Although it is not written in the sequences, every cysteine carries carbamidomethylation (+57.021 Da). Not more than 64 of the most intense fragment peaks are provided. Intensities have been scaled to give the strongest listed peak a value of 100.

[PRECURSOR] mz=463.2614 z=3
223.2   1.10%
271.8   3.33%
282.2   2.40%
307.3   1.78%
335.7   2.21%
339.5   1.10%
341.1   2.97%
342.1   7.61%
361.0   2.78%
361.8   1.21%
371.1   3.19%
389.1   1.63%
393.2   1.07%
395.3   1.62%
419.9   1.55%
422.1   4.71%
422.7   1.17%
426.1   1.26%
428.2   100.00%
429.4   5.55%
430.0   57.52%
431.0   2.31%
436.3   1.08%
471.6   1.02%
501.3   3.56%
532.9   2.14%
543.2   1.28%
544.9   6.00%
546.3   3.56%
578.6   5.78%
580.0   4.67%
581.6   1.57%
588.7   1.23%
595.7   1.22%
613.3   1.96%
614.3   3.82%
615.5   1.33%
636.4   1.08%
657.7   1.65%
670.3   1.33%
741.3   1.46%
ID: none found

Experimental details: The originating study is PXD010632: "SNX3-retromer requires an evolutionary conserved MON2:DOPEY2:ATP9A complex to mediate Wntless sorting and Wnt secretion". The sample was taken from Homo sapiens. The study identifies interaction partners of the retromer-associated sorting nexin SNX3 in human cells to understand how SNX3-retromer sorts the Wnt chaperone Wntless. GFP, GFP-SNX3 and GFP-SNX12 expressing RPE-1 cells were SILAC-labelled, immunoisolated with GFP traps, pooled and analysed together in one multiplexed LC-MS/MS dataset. The sample: strain: RPE-1; material: cell lysate; extract: GFP nanotrap immunoprecipitation; silac channels: GFP (light), GFP-SNX3 (medium), GFP-SNX12 (heavy). The protease used was trypsin. Data were collected with CID fragmentation on LTQ Orbitrap Velos. Fragments were measured at unit resolution, so match them within 0.5 m/z.